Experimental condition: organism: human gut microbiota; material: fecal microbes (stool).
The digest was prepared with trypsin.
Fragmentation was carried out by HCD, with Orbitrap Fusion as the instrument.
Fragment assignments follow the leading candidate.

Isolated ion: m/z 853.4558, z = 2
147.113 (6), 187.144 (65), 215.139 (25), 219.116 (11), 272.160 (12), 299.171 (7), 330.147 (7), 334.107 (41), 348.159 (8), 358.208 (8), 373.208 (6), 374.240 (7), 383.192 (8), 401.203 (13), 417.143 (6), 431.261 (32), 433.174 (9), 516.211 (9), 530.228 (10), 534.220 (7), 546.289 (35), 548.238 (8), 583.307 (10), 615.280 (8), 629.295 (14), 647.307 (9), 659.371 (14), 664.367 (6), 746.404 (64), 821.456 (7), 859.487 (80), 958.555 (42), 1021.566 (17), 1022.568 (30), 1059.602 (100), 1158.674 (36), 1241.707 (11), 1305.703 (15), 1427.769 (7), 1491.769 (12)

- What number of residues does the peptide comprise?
  Length: 17 residues.

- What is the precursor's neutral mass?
  With 1.00728 as the proton mass, (m/z − 1.00728) × 2 = 1704.897 Da.

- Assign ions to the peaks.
    147.113 y1 +K
  374.240 y4 +GGI
  431.261 y5 +G
  546.289 y6 +D
  659.371 y7 +I
  746.404 y8 +S
  859.487 y9 +L
  958.555 y10 +V
  1059.602 y11 +T
  1158.674 y12 +V
  1305.703 y13 +M(ox)
  1491.769 y15 +GE
  215.139 b2 +TL
  272.160 b3 +G
  401.203 b4 +E
  548.238 b5 +M(ox)
  647.307 b6 +V
  1241.707 y13-CH4SO
  1427.769 y15-CH4SO
  383.192 b4-H2O
  530.228 b5-H2O
  583.307 b6-CH4SO
  629.295 b6-H2O
  187.144 a2
  373.208 a4
  821.456 precursor-CH4SO++
  330.147 internal-M(ox)VT-H2O
  334.107 internal-GEM(ox)
  348.159 internal-M(ox)VT
  433.174 internal-GEM(ox)V

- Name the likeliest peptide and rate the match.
  1. TLGEM(ox)VTVLSIDGGGIK, probability 99%

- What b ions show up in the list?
  b2, b3, b4, b5 and b6.